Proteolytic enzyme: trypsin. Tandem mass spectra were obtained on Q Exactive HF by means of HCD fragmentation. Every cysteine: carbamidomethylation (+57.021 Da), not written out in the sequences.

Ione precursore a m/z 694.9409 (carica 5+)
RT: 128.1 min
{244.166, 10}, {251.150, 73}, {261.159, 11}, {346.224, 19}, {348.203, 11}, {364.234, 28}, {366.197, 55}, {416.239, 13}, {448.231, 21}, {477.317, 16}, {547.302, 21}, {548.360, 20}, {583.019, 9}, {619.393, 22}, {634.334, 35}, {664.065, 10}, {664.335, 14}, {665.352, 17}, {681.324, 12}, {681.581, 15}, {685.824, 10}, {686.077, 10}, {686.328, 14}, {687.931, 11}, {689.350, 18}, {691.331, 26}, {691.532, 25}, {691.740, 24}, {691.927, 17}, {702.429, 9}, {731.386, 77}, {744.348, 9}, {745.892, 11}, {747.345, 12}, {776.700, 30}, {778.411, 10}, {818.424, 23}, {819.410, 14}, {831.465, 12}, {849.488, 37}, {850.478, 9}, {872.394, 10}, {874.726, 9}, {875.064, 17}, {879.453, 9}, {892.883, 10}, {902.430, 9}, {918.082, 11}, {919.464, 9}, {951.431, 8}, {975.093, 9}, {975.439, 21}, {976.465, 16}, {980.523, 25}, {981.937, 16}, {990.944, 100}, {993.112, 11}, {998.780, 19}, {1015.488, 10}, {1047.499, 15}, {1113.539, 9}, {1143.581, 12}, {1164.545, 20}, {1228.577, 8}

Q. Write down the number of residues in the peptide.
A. It contains 30 residues.

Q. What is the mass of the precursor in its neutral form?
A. Taking the proton mass 1.00728 off the m/z and then multiplying by 5 gives 3469.668 Da.

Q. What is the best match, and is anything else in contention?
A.
1. HLIIAATEMYPHIPVCMHQDHGTSPSVCLR, 0.99

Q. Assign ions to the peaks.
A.
- b2+, 251.15
- b3-H2O+, 346.22
- int. PHI, 348.20
- b3+, 364.23
- y6++, 366.20
- b8-H2O++, 416.24
- y3+, 448.23
- b4+, 477.32
- y4+, 547.30
- b5+, 548.36
- b6+, 619.39
- y5+, 634.33
- b12++, 689.35
- p-H2O^5, 691.33
- p-NH3^5, 691.53
- b7-H2O+, 702.43
- y6+, 731.39
- y19+++, 744.35
- b13++, 745.89
- y13++, 747.35
- y20+++, 776.70
- y7+, 818.42
- b8-H2O+, 831.47
- b8+, 849.49
- y22+++, 874.73
- y22+++ isotope, 875.06
- y15++, 892.88
- y8-NH3+, 902.43
- y8+, 919.46
- y24+++, 951.43
- y25+++, 975.09
- b9+, 980.52
- y17-H2O++, 981.94
- y17++, 990.94
- y26+++, 998.78
- y18++, 1047.50
- y10+, 1113.54
- b10+, 1143.58
- y20++, 1164.55
- y11+, 1228.58

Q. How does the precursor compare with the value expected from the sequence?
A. Theoretical m/z = 694.9376, thus error = +4.8 ppm.

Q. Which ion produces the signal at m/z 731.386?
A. That's y6+ at m/z 731.386, in other words the last 6 residues (PSVCLR), charge 1+.

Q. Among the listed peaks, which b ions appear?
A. b2, b3, b4, b5, b6, b8, b9, b10, b12 and b13.

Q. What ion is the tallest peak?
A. m/z 990.944: y17++, the last 17 residues (PVCMHQDHGTSPSVCLR), charge 2+.